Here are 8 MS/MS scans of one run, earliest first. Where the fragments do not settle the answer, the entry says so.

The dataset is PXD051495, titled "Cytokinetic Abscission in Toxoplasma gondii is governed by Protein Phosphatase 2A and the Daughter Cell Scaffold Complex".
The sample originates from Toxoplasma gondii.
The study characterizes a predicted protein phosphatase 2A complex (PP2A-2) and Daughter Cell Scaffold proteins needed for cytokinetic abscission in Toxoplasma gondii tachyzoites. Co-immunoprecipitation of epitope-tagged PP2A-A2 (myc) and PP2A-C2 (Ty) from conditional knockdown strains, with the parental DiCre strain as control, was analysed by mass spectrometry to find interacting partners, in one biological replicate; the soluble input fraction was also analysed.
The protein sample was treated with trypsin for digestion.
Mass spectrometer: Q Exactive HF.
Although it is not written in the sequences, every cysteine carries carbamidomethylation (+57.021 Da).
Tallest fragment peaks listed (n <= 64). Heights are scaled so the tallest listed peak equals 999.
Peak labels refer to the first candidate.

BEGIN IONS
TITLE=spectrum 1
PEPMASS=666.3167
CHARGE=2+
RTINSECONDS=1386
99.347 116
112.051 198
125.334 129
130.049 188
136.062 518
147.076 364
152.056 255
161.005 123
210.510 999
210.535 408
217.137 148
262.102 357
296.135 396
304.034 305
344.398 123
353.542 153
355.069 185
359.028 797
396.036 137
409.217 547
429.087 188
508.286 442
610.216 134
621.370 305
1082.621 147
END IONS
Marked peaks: 147.076 y1+ +Q; 262.102 y2+ +D; 610.216 y6+; 296.135 b3+ +ASH; 409.217 b4+ +L; 508.286 b5+ +V; 621.370 b6+ +L; 130.049 y1-NH3+
Best hit: ASHLVLTGGSM[Oxidation]DQ - near certain
Mods: oxidation on M11; Formula: C54H90N16O21S; Explained intensity: 36%; Bonds covered: 7 of 12; Order taken from the database: A1-H3, G8-M11

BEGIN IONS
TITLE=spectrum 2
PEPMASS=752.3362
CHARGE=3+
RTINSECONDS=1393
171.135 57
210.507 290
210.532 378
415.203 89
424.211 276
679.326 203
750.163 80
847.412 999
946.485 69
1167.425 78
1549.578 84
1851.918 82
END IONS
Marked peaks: 679.326 y6+; 847.412 y8+ +PA; 424.211 y8++; 946.485 y9+ +V; 1167.425 b10+; 415.203 y8-H2O++
Best hit: FSSETQENDEAAVPATSSQEK - toss-up

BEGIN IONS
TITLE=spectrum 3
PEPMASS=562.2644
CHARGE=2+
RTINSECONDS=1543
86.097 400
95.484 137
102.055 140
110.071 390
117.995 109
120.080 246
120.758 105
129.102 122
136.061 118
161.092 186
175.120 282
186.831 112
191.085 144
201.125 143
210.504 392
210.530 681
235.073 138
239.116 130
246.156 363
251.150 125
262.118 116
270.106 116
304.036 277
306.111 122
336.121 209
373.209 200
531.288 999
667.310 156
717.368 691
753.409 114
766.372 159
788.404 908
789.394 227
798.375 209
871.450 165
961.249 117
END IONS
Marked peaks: 175.120 y1+ +R; 246.156 y2+ +A; 531.288 y5+ +GVE; 717.368 y6+ +W; 788.404 y7+ +A; 336.121 b3+ +TSM[Oxidation]; 161.092 a2+; 306.111 internal-SM[Oxidation]A; 102.055 imm(E)
Best hit: TSM[Oxidation]AWGVEAR - near certain
Mods: oxidation on M3; Formula: C47H74N14O16S; Explained intensity: 42%; Bonds covered: 5 of 9; Order taken from the database: T1-M3, G6-E8

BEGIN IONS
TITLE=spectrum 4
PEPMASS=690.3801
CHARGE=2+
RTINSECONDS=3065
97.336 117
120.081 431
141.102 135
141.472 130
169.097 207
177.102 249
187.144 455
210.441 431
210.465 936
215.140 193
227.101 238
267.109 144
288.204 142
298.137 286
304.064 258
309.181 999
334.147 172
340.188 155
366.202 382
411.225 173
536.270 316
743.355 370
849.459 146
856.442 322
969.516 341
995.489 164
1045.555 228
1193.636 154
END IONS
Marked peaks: 743.355 y7+; 856.442 y8+ +L; 169.097 b2+ +AP; 298.137 b3+ +E; 411.225 b4+ +I; 969.516 b10+; 1193.636 y11-H2O+; 141.102 a2+; 340.188 internal-PEI
Best hit: APEILLGSTSYTK - very likely
Mods: none; Formula: C62H102N14O21; Explained intensity: 26%; Bonds covered: 6 of 12; Order taken from the database: A1-P2, G7-S10, Y11-K13

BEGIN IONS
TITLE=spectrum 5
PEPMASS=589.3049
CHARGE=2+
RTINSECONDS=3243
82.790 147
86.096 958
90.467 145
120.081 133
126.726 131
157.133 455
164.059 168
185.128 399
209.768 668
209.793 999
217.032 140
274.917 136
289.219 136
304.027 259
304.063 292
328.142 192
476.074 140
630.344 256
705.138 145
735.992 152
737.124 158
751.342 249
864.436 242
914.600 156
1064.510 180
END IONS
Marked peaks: 751.342 y6+; 864.436 y7+ +L; 1064.510 y9+ +AE; 185.128 b2+ +LA; 157.133 a2+; 86.096 imm(L/I)
Best hit: LAELMQMDVK - very likely
Mods: none; Formula: C50H88N12O16S2; Explained intensity: 35%; Bonds covered: 4 of 9; Order taken from the database: M5-K10

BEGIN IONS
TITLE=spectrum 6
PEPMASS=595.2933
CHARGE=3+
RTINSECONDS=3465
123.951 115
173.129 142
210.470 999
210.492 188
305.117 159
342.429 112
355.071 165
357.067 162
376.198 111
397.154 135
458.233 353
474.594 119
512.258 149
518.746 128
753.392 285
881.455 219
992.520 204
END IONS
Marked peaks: 512.258 y4+; 753.392 y7+ +AAV; 881.455 y8+ +Q
Best hit: EAMTVEELQAAVHEAR - toss-up

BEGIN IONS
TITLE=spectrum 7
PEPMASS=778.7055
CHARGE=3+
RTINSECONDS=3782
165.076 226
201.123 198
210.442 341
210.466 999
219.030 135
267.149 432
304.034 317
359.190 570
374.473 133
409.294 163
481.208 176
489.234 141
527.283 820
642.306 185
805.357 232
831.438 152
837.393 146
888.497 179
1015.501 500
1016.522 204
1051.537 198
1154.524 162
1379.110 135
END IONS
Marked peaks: 359.190 y3+ +PDK; 527.283 y5+ +PA; 642.306 y6+ +D; 805.357 y7+ +Y; 1015.501 y9+ +PL; 267.149 a2+; 489.234 internal-PLYD
Best hit: FFGPSHHFGGFTPLYDPAPDK - very likely
Mods: none; Formula: C113H148N26O29; Explained intensity: 43%; Bonds covered: 5 of 20; Order taken from the database: F1-T12, P13-L14, P17-A18, P19-K21

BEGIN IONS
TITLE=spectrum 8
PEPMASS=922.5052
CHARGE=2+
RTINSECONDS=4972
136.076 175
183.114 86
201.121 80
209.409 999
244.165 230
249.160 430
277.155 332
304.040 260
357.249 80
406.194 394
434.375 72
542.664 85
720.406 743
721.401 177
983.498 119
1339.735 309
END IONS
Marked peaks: 244.165 y2+ +PK; 357.249 y3+ +I; 1339.735 y12+; 277.155 b2+ +YI; 406.194 b3+ +E; 249.160 a2+; 183.114 internal-TV-H2O; 201.121 internal-TV; 136.076 imm(Y)
Best hit: YIEVPTVELNDTIIPK - very likely
Mods: none; Formula: C85H138N18O27; Explained intensity: 46%; Bonds covered: 5 of 15; Order taken from the database: Y1-I2, P5-I13, P15-K16